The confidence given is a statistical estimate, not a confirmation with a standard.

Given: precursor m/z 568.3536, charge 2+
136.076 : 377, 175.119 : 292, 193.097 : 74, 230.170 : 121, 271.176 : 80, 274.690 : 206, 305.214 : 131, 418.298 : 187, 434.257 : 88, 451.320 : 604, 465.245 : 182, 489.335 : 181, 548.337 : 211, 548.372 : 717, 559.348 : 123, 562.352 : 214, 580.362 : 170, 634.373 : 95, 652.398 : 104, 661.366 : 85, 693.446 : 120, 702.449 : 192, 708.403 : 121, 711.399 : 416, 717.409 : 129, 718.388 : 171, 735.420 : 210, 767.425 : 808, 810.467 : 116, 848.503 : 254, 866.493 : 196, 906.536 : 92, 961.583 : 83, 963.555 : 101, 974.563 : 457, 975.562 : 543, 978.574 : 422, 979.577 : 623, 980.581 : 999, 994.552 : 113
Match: [TMTpro]-ETSLLLR (less likely); else [TMTpro]-ESLTLLR (less likely)
The evidence is split between these peptides.
Assignments (top candidate):
136.076 : 377 [unassigned], 175.119 : 292 [y1], 193.097 : 74 [unassigned], 230.170 : 121 [unassigned], 271.176 : 80 [y2-NH3], 274.690 : 206 [unassigned], 305.214 : 131 [tag ion], 418.298 : 187 [unassigned], 434.257 : 88 [b1], 451.320 : 604 [unassigned], 465.245 : 182 [unassigned], 489.335 : 181 [unassigned], 548.337 : 211 [unassigned], 548.372 : 717 [unassigned], 559.348 : 123 [precursor-H2O^2+], 562.352 : 214 [unassigned], 580.362 : 170 [unassigned], 634.373 : 95 [unassigned], 652.398 : 104 [unassigned], 661.366 : 85 [unassigned], 693.446 : 120 [unassigned], 702.449 : 192 [y6], 708.403 : 121 [unassigned], 711.399 : 416 [unassigned], 717.409 : 129 [b4-H2O], 718.388 : 171 [unassigned], 735.420 : 210 [b4], 767.425 : 808 [unassigned], 810.467 : 116 [unassigned], 848.503 : 254 [b5], 866.493 : 196 [unassigned], 906.536 : 92 [unassigned], 961.583 : 83 [b6], 963.555 : 101 [unassigned], 974.563 : 457 [unassigned], 975.562 : 543 [unassigned], 978.574 : 422 [unassigned], 979.577 : 623 [unassigned], 980.581 : 999 [unassigned], 994.552 : 113 [unassigned]

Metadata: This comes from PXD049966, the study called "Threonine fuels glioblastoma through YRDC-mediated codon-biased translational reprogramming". The sample derives from Homo sapiens. Sample details: strain: GSC456; material: glioblastoma stem cells; health: glioblastoma; fraction: 04. The enzyme used for digestion was trypsin. Instrument used: Orbitrap Fusion Lumos. Fragmentation used: HCD.